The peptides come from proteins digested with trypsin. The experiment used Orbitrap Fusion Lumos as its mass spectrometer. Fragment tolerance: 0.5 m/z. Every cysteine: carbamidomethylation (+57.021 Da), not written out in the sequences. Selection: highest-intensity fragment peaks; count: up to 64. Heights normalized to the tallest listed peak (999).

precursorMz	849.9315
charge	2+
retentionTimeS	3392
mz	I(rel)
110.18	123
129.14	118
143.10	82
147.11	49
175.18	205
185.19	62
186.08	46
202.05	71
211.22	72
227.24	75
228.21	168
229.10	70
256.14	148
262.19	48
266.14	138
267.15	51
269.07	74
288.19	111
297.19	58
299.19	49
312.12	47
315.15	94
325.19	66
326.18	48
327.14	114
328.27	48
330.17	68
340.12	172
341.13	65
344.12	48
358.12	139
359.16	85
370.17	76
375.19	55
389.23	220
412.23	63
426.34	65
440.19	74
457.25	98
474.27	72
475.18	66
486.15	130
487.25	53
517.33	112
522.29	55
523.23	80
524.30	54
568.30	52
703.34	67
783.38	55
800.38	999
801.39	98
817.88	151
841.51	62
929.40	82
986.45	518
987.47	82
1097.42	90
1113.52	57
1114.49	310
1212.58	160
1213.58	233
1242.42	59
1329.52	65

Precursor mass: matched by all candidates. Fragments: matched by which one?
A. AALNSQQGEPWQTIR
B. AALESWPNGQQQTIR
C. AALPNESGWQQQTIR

Select A (AALNSQQGEPWQTIR). Count of matched b and y ions: 15 for A, 6 for B and 6 for C.

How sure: 0.99
Ions assigned: 175.18 [y1], 288.19 [y2], 389.23 [y3], 517.33 [y4], 703.34 [y5], 800.38 [y6], 929.40 [y7], 986.45 [y8], 1114.49 [y9], 1329.52 [y11], 143.10 [b2], 256.14 [b3], 370.17 [b4], 457.25 [b5], 783.38 [y6-NH3], 1097.42 [y9-NH3], 440.19 [b5-NH3], 568.30 [b6-NH3], 228.21 [a3], 801.39 [y6 13C], 987.47 [y8 13C]